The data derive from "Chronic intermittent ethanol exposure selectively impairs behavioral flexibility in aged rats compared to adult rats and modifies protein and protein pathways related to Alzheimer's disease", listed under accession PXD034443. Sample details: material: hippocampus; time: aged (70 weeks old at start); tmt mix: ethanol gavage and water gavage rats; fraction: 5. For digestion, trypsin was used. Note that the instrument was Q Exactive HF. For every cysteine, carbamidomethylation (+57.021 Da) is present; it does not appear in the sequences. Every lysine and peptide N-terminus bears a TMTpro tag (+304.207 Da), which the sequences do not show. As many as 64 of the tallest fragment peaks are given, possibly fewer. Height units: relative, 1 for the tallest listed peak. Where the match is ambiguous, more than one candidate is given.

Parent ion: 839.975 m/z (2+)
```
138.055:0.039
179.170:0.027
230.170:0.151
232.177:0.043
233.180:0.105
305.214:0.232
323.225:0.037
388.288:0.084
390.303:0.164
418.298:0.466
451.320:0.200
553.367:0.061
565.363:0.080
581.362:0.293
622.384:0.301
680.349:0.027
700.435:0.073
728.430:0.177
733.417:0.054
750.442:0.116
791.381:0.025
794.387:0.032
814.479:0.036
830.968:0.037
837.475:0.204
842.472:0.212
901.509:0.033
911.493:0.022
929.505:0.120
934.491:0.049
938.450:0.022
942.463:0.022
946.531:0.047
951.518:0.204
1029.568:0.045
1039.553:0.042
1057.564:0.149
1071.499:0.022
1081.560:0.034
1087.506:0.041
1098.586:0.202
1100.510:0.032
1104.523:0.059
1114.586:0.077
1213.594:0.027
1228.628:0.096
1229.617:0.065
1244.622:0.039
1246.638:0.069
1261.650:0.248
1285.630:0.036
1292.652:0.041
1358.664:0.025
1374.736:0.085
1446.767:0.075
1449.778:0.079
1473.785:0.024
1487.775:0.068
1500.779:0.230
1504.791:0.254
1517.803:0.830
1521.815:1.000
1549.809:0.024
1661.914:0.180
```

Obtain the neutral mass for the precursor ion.
Evaluating 2 × (m/z − 1.00728) gives 1677.935 Da.

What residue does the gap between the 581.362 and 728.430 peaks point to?
Measured gap 147.068 versus residue mass 147.068: a match to phenylalanine (F).

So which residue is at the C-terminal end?
The residue is lysine (K).

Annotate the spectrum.
305.214 = intact tag | 390.303 = a(1) | 418.298 = b(1) | 451.320 = y(1) | 553.367 = a(2) | 565.363 = y(2) | 581.362 = b(2) | 622.384 = y(3) | 700.435 = a(3) | 728.430 = b(3) | 733.417 = y(4)-NH3 | 750.442 = y(4) | 814.479 = a(4) | 830.968 = precursor-H2O++ | 837.475 = y(5) | 842.472 = b(4) | 901.509 = a(5) | 911.493 = b(5)-H2O | 929.505 = b(5) | 934.491 = y(6)-NH3 | 951.518 = y(6) | 1029.568 = a(6) | 1039.553 = b(6)-H2O | 1057.564 = b(6) | 1081.560 = y(7)-NH3 | 1098.586 = y(7) | 1114.586 = b(7) | 1228.628 = b(8) | 1244.622 = y(8)-NH3 | 1261.650 = y(8)

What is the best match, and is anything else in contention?
LYFNSQGNK
Match probability: 0.99